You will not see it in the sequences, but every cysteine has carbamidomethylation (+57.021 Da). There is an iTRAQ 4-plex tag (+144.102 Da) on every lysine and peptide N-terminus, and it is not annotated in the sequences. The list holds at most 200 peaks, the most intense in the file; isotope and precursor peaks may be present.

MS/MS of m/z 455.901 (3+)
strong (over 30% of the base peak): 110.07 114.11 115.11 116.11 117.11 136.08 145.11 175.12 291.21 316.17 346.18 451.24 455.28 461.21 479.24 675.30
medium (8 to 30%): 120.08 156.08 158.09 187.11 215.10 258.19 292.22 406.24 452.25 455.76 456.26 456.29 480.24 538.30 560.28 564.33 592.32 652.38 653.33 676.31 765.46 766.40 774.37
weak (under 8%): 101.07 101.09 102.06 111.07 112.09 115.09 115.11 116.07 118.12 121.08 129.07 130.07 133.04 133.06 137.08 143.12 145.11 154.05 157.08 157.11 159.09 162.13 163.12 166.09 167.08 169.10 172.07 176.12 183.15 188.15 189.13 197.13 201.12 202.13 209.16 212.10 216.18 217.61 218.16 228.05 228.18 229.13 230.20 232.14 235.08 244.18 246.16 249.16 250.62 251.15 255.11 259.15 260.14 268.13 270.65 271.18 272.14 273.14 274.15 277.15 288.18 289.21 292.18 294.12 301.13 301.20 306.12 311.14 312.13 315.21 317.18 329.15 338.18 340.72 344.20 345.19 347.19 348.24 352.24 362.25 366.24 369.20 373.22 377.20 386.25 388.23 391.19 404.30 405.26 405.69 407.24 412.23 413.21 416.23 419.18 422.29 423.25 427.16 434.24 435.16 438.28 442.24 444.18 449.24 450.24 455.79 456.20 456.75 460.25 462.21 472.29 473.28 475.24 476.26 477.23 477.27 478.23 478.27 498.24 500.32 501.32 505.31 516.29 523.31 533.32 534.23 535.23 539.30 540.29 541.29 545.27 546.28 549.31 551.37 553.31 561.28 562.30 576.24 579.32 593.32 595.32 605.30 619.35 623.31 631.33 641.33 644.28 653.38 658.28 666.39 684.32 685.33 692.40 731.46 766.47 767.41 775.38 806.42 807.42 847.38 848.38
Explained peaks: 112.09 [imm. R-NH3], 114.11 [tag reporter], 115.11 [tag reporter], 115.11 [tag reporter], 116.11 [tag reporter], 117.11 [tag reporter], 118.12 [tag reporter isotope], 136.08 [imm. Y], 137.08 [imm. Y isotope], 145.11 [cleaved tag], 157.11 [y1-H2O], 158.09 [y1-NH3], 172.07 [internal GN], 175.12 [y1], 176.12 [y1 isotope], 187.11 [internal VD-CO], 202.13 [b1], 215.10 [internal VD], 249.16 [internal YL-CO], 272.14 [y2-NH3], 277.15 [internal YL], 288.18 [a2], 316.17 [b2], 317.18 [b2 isotope], 329.15 [y3-NH3], 346.18 [y3], 347.19 [y3 isotope], 444.18 [y4-NH3], 451.24 [a3], 452.25 [a3 isotope], 461.21 [y4], 462.21 [y4 isotope], 479.24 [b3], 480.24 [b3 isotope], 560.28 [y5], 561.28 [y5 isotope], 564.33 [a4], 592.32 [b4], 593.32 [b4 isotope], 658.28 [y6-NH3], 675.30 [y6], 676.31 [y6 isotope], 774.37 [y7], 775.38 [y7 isotope], 806.42 [b6], 807.42 [b6 isotope]
Peptide: GNYLVDVDGNR, 99%
PTMs: only the fixed ones
Chemical formula: C55[13C]3H92N17[15N]O20
Monoisotopic mass: 1364.6806 Da
Matched intensity: 57%
Measured neutral mass: 1364.681 Da

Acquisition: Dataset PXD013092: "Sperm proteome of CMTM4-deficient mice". Species sampled: Mus musculus. Sample details: material: sperm; itraq mix: Cmtm4 knockout and wild type. Digestion protease: trypsin. The instrument was Q Exactive.